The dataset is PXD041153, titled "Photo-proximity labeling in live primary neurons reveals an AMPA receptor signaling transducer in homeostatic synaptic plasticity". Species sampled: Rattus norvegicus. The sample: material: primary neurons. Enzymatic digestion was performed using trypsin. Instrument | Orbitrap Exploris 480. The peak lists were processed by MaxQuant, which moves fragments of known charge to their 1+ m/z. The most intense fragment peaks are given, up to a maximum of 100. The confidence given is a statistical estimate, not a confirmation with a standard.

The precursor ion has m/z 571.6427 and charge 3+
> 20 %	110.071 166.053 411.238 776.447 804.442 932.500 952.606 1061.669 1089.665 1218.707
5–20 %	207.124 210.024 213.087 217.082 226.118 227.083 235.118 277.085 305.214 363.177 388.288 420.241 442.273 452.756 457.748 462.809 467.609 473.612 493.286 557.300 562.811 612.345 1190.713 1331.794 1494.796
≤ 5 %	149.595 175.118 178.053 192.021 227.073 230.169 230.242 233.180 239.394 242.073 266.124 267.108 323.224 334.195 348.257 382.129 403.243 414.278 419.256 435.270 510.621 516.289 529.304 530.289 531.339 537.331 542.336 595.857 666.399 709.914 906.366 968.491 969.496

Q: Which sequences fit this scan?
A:
  (+304.21)-NTK(+304.21)HEISEM(+15.99) (99%)

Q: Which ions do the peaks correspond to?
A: y1 +M(+15.99) = 166.05 | y3 +SE = 382.13 | b1 +(+304.21)-N = 419.26 | b3 +TK(+304.21) = 952.61 | b4 +H = 1089.67 | b5 +E = 1218.71 | b6 +I = 1331.79 | b6²⁺ = 666.40 | b7²⁺ +S = 709.91 | y2-H2O = 277.09 | a4 = 1061.67 | a5 = 1190.71 | int. SE = 217.08 | int. HE = 267.11 | imm. H = 110.07 | tag ion = 305.21

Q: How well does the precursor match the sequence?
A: Error in ppm: +0.1 (calculated m/z 571.6426).

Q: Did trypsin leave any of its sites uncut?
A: Cleavage did not occur after K3; the total is 1.

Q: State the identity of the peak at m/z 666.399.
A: m/z 666.399 = b6²⁺; the first 6 residues (NTKHEI), charge 2+.

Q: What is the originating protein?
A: Keratin, type II cytoskeletal 5 (Krt5, Q6P6Q2), residues 377 to 385; it is shared, with other genes numbering 2.